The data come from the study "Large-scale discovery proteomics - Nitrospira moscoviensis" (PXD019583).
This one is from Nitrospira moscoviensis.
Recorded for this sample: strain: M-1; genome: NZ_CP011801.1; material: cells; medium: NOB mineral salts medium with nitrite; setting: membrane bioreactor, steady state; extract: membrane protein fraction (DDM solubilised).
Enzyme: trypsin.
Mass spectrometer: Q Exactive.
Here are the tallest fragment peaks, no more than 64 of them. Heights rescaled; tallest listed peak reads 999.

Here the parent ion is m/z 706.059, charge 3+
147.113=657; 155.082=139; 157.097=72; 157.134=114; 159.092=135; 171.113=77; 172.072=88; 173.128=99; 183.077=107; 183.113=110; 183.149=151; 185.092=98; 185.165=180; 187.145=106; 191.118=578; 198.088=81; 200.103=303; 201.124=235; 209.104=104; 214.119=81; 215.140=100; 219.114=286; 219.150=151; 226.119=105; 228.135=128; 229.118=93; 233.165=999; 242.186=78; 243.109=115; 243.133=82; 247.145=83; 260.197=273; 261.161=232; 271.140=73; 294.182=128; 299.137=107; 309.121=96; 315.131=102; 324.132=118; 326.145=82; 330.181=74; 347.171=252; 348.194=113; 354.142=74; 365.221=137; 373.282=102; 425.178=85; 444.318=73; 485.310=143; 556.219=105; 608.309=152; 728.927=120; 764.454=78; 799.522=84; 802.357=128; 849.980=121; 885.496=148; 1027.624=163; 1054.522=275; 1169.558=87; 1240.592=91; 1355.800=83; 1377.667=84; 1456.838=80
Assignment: FAQAGNATTNILDRAQALLK - almost certain
Calculated mass: 2115.1437 Da; Intensity explained: 35%; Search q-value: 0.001; Protein match: Putative membrane protein (NITMOv2_3347, A0A0K2GFV9); Residues: 504-523; Measured neutral mass: 2115.155 Da; Order not shown by the fragments: F1-A2, G5-N6, T9-I11, L12-D13, R14-Q16
Peak annotations: 147.113 y1+, 187.145 y3++, 191.118 a2+, 219.114 b2+, 242.186 y2-H2O+, 243.109 int(AGN), 260.197 y2+, 271.140 int(AQA), 347.171 b3+, 373.282 y3+, 444.318 y4+, 728.927 y13++, 764.454 y14++, 799.522 y7+, 849.980 y16++, 885.496 y17++, 1027.624 y9+, 1355.800 y12+, 1456.838 y13+